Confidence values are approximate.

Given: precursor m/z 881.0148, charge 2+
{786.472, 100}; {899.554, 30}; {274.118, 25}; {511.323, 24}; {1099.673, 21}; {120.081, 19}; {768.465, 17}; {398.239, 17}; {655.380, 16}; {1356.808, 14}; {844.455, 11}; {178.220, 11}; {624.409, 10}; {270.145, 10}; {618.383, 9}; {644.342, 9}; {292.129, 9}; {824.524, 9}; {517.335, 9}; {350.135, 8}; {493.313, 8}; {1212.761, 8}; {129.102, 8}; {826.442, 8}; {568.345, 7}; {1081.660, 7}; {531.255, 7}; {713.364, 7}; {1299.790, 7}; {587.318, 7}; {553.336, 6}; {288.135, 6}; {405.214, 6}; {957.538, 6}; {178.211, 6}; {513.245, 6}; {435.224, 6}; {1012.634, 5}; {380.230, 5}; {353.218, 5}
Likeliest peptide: GSFLGSLSLLPATKLGSI (99%)
PTMs: none; Monoisotopic mass: 1760.0084 Da; Mass error: +3.8 ppm; Matched intensity: 74%; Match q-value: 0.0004; Residues the ladder does not order: G1-F3, P11-A12, K14-I18
Peaks accounted for: imm F at 120.081; internal-PAT at 270.145; b3-18 at 274.118; b3 at 292.129; internal-PATK at 398.239; b4 at 405.214; internal-PATKL at 511.323; y5 at 517.335; b6-18 at 531.255; internal-PATKLG at 568.345; y6 at 618.383; b7-18 at 644.342; y8-18 at 768.465; y8 at 786.472; b9-18 at 844.455; y9 at 899.554; b10-18 at 957.538; y10 at 1012.634; y11-18 at 1081.660; y11 at 1099.673; y12 at 1212.761; y13 at 1299.790; y14 at 1356.808

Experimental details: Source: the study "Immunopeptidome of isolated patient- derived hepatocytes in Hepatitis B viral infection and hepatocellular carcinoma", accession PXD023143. Sample: Homo sapiens. Recorded for this sample: extract: HLA-I bound peptides (immunoprecipitation). These are peptides measured without any protease digest. Fragmentation by HCD; spectra measured on Orbitrap Fusion Lumos.